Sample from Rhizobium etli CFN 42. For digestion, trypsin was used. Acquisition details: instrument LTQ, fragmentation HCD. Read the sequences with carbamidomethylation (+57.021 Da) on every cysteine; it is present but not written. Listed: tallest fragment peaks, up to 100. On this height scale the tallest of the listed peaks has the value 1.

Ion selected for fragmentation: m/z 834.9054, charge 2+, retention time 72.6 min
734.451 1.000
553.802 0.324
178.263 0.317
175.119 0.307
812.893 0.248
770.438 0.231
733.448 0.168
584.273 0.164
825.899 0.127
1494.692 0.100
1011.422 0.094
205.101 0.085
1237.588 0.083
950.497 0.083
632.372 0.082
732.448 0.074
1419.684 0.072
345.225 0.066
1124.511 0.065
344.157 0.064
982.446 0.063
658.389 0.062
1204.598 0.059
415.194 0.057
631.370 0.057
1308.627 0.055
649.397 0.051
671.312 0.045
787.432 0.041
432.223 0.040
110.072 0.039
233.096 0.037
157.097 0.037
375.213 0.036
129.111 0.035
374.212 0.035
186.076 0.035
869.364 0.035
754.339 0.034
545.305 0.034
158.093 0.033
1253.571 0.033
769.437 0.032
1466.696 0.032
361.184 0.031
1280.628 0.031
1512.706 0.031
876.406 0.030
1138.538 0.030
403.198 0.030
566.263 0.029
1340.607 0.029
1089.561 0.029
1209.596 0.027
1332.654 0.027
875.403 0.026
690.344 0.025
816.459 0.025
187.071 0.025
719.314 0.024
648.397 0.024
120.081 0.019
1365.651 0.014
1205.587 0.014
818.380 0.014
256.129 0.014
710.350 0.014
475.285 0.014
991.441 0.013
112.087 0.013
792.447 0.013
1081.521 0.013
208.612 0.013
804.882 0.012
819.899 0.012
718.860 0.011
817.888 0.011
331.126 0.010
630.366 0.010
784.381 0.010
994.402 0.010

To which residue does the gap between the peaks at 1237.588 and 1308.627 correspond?
Gap: 71.039 | Match: alanine (A) | Residue mass: 71.037

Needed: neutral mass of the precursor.
Using (m/z − 1.00728) × 2, the mass is 1667.796 Da.

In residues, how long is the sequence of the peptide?
It contains 14 residues.

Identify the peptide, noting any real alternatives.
{"TMSQDRYEIIAGER": "99%"}

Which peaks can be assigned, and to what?
112.087 R-NH3 immonium; 158.093 y1-NH3; 175.119 y1; 205.101 a2; 233.096 b2; 331.126 internal SQD; 344.157 y3-NH3; 361.184 y3; 415.194 y4-NH3; 432.223 y4; 545.305 y5; 553.802 y9++; 658.389 y6; 710.350 y12-NH3++; 718.860 y12++; 719.314 b6; 784.381 y13++; 787.432 y7; 825.899 parent-H2O++; 950.497 y8; 994.402 b8-NH3; 1011.422 b8; 1089.561 y9-NH3; 1124.511 b9; 1204.598 y10-NH3; 1209.596 a10; 1237.588 b10; 1280.628 a11; 1308.627 b11; 1332.654 y11-NH3; 1365.651 b12; 1419.684 y12-NH3; 1466.696 a13; 1494.692 b13

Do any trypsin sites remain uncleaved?
1 (after R6).

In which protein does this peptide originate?
Chromosome partitioning protein B (parB, Q2K2S4), residues 80 to 93.